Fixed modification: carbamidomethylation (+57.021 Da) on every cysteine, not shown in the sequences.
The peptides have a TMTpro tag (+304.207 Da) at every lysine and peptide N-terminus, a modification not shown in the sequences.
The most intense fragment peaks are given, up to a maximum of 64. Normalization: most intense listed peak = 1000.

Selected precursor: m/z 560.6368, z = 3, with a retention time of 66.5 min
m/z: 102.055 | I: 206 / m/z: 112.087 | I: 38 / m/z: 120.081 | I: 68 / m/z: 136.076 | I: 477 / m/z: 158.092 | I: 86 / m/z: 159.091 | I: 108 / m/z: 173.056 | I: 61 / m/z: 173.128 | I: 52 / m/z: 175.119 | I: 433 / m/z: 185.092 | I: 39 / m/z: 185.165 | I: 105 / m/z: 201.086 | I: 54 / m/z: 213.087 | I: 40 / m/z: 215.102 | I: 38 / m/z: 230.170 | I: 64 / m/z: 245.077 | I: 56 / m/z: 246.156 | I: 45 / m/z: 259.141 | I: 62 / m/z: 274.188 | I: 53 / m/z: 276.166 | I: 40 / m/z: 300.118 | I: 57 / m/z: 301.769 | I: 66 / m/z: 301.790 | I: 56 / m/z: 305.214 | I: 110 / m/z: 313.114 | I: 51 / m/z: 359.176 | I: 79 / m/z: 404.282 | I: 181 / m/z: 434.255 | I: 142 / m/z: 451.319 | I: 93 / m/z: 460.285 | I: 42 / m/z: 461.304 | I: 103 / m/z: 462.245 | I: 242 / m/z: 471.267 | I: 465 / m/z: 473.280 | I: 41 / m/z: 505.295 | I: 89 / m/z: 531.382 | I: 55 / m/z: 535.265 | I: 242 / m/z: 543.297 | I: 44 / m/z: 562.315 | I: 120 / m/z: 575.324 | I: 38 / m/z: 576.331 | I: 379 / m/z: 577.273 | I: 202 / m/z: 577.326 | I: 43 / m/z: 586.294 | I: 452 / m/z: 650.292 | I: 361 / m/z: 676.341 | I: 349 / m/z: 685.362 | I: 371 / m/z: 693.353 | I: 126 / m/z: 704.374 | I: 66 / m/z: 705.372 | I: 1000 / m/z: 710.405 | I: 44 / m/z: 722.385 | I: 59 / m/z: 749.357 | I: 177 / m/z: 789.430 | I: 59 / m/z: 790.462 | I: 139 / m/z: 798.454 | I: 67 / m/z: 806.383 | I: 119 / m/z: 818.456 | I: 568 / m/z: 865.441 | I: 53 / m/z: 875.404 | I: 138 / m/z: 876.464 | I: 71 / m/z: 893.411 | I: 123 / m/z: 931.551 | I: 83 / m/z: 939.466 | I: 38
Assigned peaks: y1 +R (175.119), y2 +V (274.188), y5 +GGM(+15.99) (535.265), y6 +D (650.292), y7 +V (749.357), b1 +V (404.282), b2 +G (461.304), b3 +D (576.331), b4 +E (705.372), b5 +L (818.456), y1-17 (158.092), y5-64 (471.267), y6-64 (586.294), y7-64 (685.362), a5 (790.462), imm E (102.055), imm R-17 (112.087), tag ion (305.214)
First choice: VGDELLVDGGM(+15.99)VR [99%]
Monoisotopic mass: 1678.8885 Da | Precursor error: +0.1 ppm | Share of listed intensity explained: 56% | Backbone bonds with an ion: 10 of 12 | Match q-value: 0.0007 | Neutral mass: 1678.889 Da

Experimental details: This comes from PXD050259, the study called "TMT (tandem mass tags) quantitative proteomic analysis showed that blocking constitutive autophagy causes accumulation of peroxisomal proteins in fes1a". The sample under study is from Arabidopsis thaliana. Sample conditions: material: seedlings; medium: MS solid medium. The proteins underwent trypsin digestion. Instrument and fragmentation method: Q Exactive HF, HCD.